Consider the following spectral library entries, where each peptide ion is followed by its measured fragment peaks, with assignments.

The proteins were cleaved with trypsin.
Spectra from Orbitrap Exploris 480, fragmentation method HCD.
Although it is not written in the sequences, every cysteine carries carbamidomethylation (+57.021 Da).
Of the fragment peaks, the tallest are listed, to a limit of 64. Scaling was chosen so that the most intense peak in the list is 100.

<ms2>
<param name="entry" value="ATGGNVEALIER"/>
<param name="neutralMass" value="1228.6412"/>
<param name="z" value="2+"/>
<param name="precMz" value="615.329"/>
<MZ>110.07 119.05 120.08 127.09 129.10 130.09 133.04 136.07 141.10 143.12 144.08 145.10 147.11 155.08 157.13 159.08 159.09 169.10 169.13 171.11 173.09 173.13 175.12 183.15 185.13 185.16 186.12 187.11 187.14 192.10 197.13 199.18 201.12 207.11 212.10 213.09 215.14 223.11 226.12 227.17 228.13 229.12 237.12 243.13 244.16 261.15 265.12 272.17 286.14 300.16 304.16 393.19 417.24 466.28 530.32 601.37 730.41 829.48 838.40 915.47 916.48 943.51 1000.53 1057.56</MZ>
<intensity>26 6 43 7 73 13 10 100 10 20 8 15 25 10 9 8 9 9 6 14 12 10 41 9 9 9 6 9 8 10 6 8 15 7 8 8 10 13 9 7 6 8 10 8 8 6 7 7 10 7 6 6 6 11 6 19 39 14 8 6 7 9 7 27</intensity>
<ion>"" "" "" "" "" "" "" "" "" "" "" "a2" "" "b2-H2O" "" "" "" "" "" "" "b2" "" "y1" "" "" "" "" "" "" "" "" "" "" "" "b3-H2O" "" "" "" "" "" "" "" "" "" "" "" "" "" "" "" "y2" "" "y3" "" "y4" "y5" "y6" "y7" "" "" "" "y8" "y9" "y10"</ion>
</ms2>
Certainty: very strong

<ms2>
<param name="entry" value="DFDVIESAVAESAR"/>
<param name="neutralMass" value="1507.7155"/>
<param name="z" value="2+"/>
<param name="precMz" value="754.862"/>
<MZ>110.07 120.08 129.10 130.09 136.07 141.10 143.12 147.11 158.09 159.09 169.10 169.13 171.11 175.12 185.16 186.12 187.11 191.12 197.13 199.18 201.09 201.12 214.12 215.10 219.11 233.16 235.11 243.13 261.16 263.10 286.14 329.14 333.19 348.15 378.13 449.20 462.23 477.20 533.26 551.27 622.33 632.33 703.37 735.42 736.42 790.40 827.51 901.44 914.49 919.44 921.46 922.48 926.58 935.46 1023.55 1032.53 1037.47 1048.54 1079.57 1080.56 1131.59 1179.63 1246.62 1294.66</MZ>
<intensity>11 48 30 7 25 8 12 15 8 13 8 6 11 25 7 47 16 12 9 7 9 12 25 7 22 8 44 7 11 33 7 20 13 18 100 10 7 17 17 12 10 21 14 7 8 44 13 8 7 72 11 10 6 28 9 67 7 15 11 39 12 12 9 27</intensity>
<ion>"" "F immonium" "" "" "" "" "internal-AV-CO" "" "y1-NH3" "" "" "" "internal-AV" "y1" "" "" "" "" "" "" "internal-AE" "" "" "" "" "" "a2" "internal-IE" "" "b2" "" "" "y3" "" "b3" "a4" "y4" "b4" "y5" "" "" "y6" "y7" "" "" "y8" "" "y9-H2O" "" "y9" "" "" "" "" "" "y10" "" "" "" "" "y11" "" "y12" ""</ion>
</ms2>
Certainty: very strong